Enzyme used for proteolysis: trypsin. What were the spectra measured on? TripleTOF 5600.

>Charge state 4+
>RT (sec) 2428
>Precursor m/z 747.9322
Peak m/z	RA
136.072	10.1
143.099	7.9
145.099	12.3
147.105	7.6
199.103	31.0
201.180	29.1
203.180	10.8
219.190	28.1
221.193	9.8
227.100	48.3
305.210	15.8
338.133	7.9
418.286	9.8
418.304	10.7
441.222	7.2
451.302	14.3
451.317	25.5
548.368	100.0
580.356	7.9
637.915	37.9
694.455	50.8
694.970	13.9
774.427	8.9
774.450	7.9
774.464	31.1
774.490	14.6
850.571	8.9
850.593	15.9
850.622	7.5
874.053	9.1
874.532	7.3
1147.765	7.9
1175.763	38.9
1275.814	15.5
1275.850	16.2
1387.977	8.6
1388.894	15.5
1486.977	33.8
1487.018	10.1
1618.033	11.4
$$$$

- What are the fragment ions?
  m/z 451.317: y1
m/z 548.368: y2
m/z 774.464: y4
m/z 418.304: b1
m/z 850.593: b2
m/z 1175.763: b5
m/z 637.915: b6(2+)
m/z 694.455: b7(2+)
m/z 1486.977: b8
m/z 1618.033: b9
m/z 1147.765: a5
m/z 227.100: int EP
m/z 305.210: whole tag

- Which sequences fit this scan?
  1. [iTRAQ8plex]-LK[iTRAQ8plex]PVEVLVMEPELEPEPK[iTRAQ8plex], probability 99%

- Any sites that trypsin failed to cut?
  The peptide contains none.

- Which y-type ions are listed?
  y1, y2 and y4.

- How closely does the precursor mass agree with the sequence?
  The error is -13.0 ppm, given a calculated m/z of 747.9419.